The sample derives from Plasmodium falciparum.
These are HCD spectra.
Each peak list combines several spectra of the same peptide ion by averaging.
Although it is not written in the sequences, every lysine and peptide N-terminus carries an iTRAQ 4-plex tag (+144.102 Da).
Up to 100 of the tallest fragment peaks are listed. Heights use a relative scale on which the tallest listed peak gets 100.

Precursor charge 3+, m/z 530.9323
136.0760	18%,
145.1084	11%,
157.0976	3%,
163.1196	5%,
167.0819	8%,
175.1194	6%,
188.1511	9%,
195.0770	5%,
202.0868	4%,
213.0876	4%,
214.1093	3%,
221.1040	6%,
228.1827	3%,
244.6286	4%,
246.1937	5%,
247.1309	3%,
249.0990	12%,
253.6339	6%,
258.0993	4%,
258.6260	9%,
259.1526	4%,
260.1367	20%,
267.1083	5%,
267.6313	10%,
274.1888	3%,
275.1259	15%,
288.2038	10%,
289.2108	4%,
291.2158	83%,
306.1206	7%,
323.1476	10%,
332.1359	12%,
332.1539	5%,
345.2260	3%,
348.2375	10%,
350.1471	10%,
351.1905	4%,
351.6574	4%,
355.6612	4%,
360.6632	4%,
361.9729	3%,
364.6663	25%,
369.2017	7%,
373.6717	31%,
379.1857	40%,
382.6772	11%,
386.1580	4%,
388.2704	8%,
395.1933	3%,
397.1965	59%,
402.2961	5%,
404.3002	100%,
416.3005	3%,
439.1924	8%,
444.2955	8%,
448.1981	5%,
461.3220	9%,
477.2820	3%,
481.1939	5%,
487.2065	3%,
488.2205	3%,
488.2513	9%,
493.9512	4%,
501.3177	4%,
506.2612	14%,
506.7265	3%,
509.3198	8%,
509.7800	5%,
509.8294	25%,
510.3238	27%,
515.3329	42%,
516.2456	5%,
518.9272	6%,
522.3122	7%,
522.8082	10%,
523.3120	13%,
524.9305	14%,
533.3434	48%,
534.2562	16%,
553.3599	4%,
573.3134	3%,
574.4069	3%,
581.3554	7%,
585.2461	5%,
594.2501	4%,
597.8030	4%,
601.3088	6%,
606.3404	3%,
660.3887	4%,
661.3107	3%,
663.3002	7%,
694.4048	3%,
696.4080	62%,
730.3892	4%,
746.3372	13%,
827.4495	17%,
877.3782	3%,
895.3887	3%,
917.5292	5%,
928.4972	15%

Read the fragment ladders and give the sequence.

The neutral mass is 1589.775 Da for the 3+ precursor at m/z 530.9323.

y series, read from the C-terminus, starting from water plus a proton (19.018):
y1 291.2158: +272.1980 = K(+144.10)
y2 404.3002: +113.0844 = L/I
y3 533.3434: +129.0432 = E
y4 696.4080: +163.0646 = Y
y5 827.4495: +131.0415 = M
y6 928.4972: +101.0477 = T
Step from the final y ion to the whole peptide (MH+): 662.29 = an unresolved gap

b-ion series, N-terminus onward, starting at 1.007 (a proton):
b1 260.1367: +259.1294 = D with the terminal +144.10
b2 397.1965: +137.0598 = H
b3 534.2562: +137.0597 = H
b4 663.3002: +129.0440 = E
b6 895.3887: +232.0885 = a gap consistent with M + T

So the match is DHHETMYELK, and its mass works out to 1589.775 Da. These steps cannot tell L from I.

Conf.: confident
Annotation: y2 (404.3002) | y1 (291.2158) | y4 (696.4080) | b2 (397.1965) | y3 (533.3434) | y3-H2O (515.3329) | b2-H2O (379.1857) | b5-H2O++ (373.6717) | b1 (260.1367) | immonium Y (136.0760) | y5 (827.4495) | b3 (534.2562) | internal HH (275.1259) | y6 (928.4972) | a3 (506.2612) | precursor-H2O+++ (524.9305) | b5-H2O (746.3372) | internal HE-H2O (249.0990) | b5++ (382.6772) | tag ion (145.1084) | b4-H2O++ (323.1476) | b3++ (267.6313) | b3-H2O++ (258.6260) | b6-H2O++ (439.1924) | b4 (663.3002) | a2 (369.2017) | internal HE (267.1083) | b4++ (332.1539) | b3-H2O (516.2456) | b6++ (448.1981) | b8-H2O++ (585.2461) | b8++ (594.2501) | y8++ (597.8030) | y1-NH3 (274.1888) | b6 (895.3887) | b6-H2O (877.3782) | internal HH-CO (247.1309)